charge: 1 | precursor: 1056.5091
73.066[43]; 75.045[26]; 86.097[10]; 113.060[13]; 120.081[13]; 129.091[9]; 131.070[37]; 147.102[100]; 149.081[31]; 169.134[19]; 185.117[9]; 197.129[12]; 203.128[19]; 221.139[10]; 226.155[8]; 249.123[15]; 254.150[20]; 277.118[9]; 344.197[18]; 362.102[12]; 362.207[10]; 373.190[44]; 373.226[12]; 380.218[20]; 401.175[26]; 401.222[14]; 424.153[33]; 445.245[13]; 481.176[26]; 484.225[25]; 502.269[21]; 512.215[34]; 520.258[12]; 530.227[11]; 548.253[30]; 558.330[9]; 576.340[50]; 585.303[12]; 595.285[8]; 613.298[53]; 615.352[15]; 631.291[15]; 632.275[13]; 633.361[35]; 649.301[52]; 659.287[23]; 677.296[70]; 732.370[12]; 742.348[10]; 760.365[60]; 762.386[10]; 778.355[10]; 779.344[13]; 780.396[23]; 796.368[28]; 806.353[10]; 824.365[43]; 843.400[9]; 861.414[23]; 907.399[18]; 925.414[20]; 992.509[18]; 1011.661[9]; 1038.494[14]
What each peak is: 86.10 (immonium L/I), 120.08 (immonium F), 249.12 (a2), 254.15 (int. GPV), 277.12 (b2), 344.20 (int. PVF), 362.21 (y3-H2O), 380.22 (y3), 424.15 (b3), 445.25 (int. PVFT), 481.18 (b4), 558.33 (y5-H2O), 576.34 (y5), 613.30 (b6-CH4SO), 615.35 (y6-H2O), 633.36 (y6), 649.30 (a6), 659.29 (b6-H2O), 677.30 (b6), 760.37 (b7-CH4SO), 762.39 (y7-H2O), 780.40 (y7), 796.37 (a7), 806.35 (b7-H2O), 824.37 (b7), 861.41 (b8-CH4SO), 907.40 (b8-H2O), 925.41 (b8), 992.51 (parent-CH4SO), 1038.49 (parent-H2O)
ID: FEM[Oxidation]GPVFTL
Match confidence: high, 99%
Mods: oxidation on M3 | Molecular formula: C50H73N9O14S | Calculated monoisotopic mass: 1055.4998 Da | Bond coverage: 6 of 8 | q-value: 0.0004 | From protein: Cytochrome c oxidase subunit 2 (MT-CO2, P00403)

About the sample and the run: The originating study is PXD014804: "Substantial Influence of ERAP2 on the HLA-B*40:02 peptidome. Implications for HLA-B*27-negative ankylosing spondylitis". Organism(s): Homo sapiens. Experimental condition: strain: HMy2.C1R transfected with HLA-B*40:02; material: B lymphoblastoid cells; extract: HLA class I-bound peptides (W6/32 immunoaffinity, acid elution). Undigested sample; no protease applied. Note that the data were acquired on Q Exactive with HCD fragmentation.